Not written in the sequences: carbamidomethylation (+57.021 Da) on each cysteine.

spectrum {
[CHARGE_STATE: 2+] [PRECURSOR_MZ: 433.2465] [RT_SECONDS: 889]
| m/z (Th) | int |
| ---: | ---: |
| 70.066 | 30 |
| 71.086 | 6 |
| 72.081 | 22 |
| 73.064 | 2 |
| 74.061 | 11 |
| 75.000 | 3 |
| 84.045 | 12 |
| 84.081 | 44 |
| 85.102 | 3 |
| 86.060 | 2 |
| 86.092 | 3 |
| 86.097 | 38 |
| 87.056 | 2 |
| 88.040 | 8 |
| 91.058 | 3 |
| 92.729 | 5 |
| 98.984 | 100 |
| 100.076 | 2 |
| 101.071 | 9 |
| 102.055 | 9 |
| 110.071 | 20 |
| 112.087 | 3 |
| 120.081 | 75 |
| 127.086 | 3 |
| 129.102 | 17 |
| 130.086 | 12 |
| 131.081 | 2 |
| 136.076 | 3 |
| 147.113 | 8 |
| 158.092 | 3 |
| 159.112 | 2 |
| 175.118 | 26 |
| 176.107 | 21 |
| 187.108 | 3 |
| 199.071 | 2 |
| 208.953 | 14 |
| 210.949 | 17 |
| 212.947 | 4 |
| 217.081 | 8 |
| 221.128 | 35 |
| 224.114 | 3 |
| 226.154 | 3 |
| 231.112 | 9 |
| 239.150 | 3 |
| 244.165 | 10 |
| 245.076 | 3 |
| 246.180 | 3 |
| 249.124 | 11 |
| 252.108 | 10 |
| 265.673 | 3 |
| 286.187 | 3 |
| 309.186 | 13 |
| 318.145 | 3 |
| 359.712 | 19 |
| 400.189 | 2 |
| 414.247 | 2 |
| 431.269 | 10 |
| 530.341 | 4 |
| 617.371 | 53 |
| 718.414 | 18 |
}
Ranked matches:
#1 FTSVQKR (firm, 98%)
Molecular formula: C38H64N12O11 | Calculated monoisotopic mass: 864.4818 Da | Cleavages seen: 5 of 6 | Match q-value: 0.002 | Protein: Phosphoglycerate mutase 1 (PGAM1, P18669) | Species: Homo sapiens | Precursor neutral mass: 864.478 Da
Ion assignments: 72.081 (imm. V) | 74.061 (imm. T) | 84.045 (imm. Q-17) | 84.081 (imm. K-17) | 101.071 (imm. Q) | 112.087 (imm. R-17) | 120.081 (imm. F) | 158.092 (y1-17) | 175.118 (y1) | 221.128 (a2) | 231.112 (b2-18) | 249.124 (b2) | 265.673 (y4^2+) | 286.187 (y2-17) | 309.186 (y5^2+) | 318.145 (b3-18) | 359.712 (y6^2+) | 414.247 (y3-17) | 431.269 (y3) | 530.341 (y4) | 617.371 (y5) | 718.414 (y6)

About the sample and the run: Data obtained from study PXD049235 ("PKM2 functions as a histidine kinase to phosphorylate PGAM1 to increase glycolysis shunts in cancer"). This sample is of Homo sapiens origin. PGAM1 immunoprecipitated from A549 cells, SDS-PAGE, in-gel reduction, alkylation and trypsin/chymotrypsin digestion; nano-LC C18 (Easy-nLC 1200) on Q Exactive, positive mode, data-dependent HCD, m/z 300-1800. The sample: strain: A549; material: cells; extract: PGAM1 immunoprecipitate, in-gel digest. Proteins were subjected to digestion with trypsin. The instrument in this experiment was Q Exactive HF; ions were fragmented by HCD.